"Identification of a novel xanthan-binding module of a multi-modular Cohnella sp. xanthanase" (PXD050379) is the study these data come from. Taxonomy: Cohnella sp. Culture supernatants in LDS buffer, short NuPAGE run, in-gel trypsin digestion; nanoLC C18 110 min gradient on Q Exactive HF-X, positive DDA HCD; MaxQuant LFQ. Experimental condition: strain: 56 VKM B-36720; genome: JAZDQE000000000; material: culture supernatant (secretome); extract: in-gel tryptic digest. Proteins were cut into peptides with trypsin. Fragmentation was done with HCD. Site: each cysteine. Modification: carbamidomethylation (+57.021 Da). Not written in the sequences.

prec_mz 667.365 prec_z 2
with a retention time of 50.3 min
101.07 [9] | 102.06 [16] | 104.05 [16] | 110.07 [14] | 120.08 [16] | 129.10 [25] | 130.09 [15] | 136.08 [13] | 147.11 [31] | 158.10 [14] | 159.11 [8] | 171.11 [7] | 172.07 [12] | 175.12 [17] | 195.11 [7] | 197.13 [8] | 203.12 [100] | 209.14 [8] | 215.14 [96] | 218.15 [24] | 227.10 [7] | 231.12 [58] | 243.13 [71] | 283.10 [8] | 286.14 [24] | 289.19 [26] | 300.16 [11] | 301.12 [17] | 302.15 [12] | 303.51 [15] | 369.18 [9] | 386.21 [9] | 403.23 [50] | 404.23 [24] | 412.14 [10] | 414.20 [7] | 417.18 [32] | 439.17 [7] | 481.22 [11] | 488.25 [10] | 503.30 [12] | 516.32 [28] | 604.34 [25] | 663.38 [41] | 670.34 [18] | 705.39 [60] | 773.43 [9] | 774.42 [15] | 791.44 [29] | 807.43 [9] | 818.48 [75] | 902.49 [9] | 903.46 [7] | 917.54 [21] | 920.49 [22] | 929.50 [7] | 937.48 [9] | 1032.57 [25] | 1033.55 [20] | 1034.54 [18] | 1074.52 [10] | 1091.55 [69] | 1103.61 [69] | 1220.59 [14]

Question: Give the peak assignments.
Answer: [(175.12, "y1"), (404.23, "y4"), (503.30, "y5"), (604.34, "y6"), (705.39, "y7"), (818.48, "y8"), (917.54, "y9"), (1032.57, "y10"), (1103.61, "y11"), (231.12, "b2"), (302.15, "b3"), (417.18, "b4"), (203.12, "a2"), (286.14, "internal VAD"), (104.05, "Imm-M")]

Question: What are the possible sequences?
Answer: MVADVLTTVGATR
Assignment confidence: firm, 99%

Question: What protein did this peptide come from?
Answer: Ribose-phosphate pyrophosphokinase (prs, A0ABT6TR82, Cohnella hashimotonis), residues 113 to 125.